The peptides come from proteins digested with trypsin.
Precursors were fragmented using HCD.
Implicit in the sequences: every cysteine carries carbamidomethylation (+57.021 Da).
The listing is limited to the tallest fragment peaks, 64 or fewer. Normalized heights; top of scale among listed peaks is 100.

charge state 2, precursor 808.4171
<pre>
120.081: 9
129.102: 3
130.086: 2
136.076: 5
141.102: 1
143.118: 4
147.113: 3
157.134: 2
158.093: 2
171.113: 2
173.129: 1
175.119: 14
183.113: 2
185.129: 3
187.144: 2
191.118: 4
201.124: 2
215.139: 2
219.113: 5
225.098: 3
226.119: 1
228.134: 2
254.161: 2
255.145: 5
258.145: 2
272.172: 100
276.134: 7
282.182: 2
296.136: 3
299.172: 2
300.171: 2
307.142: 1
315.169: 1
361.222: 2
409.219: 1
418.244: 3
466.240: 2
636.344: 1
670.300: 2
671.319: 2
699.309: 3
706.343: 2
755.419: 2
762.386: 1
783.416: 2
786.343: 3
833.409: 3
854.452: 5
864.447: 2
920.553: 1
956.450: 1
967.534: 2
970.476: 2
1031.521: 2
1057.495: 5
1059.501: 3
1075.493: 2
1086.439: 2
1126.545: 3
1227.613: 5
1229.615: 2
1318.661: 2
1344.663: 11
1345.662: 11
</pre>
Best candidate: FAGIGISHALFDDPR [high, 99%]
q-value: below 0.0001
Assignments:
<pre>
120.081: 9 immonium F
129.102: 3 unassigned
130.086: 2 unassigned
136.076: 5 unassigned
141.102: 1 unassigned
143.118: 4 internal-GI-CO
147.113: 3 unassigned
157.134: 2 internal-AL-CO
158.093: 2 y1-NH3
171.113: 2 internal-GI
173.129: 1 internal-IS-CO
175.119: 14 y1
183.113: 2 internal-IS-H2O
185.129: 3 internal-AL
187.144: 2 unassigned
191.118: 4 a2
201.124: 2 internal-IS
215.139: 2 unassigned
219.113: 5 b2
225.098: 3 internal-SH
226.119: 1 unassigned
228.134: 2 internal-GIG
254.161: 2 y2-H2O
255.145: 5 y2-NH3
258.145: 2 internal-GIS
272.172: 100 y2
276.134: 7 b3
282.182: 2 unassigned
296.136: 3 internal-SHA
299.172: 2 internal-AGIG
300.171: 2 unassigned
307.142: 1 unassigned
315.169: 1 unassigned
361.222: 2 unassigned
409.219: 1 internal-ISHA
418.244: 3 unassigned
466.240: 2 unassigned
636.344: 1 unassigned
670.300: 2 unassigned
671.319: 2 unassigned
699.309: 3 unassigned
706.343: 2 unassigned
755.419: 2 a8
762.386: 1 y6
783.416: 2 b8
786.343: 3 unassigned
833.409: 3 y7
854.452: 5 b9
864.447: 2 unassigned
920.553: 1 unassigned
956.450: 1 unassigned
967.534: 2 b10
970.476: 2 y8
1031.521: 2 unassigned
1057.495: 5 unassigned
1059.501: 3 unassigned
1075.493: 2 unassigned
1086.439: 2 unassigned
1126.545: 3 unassigned
1227.613: 5 y11
1229.615: 2 unassigned
1318.661: 2 unassigned
1344.663: 11 b13
1345.662: 11 b13 M+1
</pre>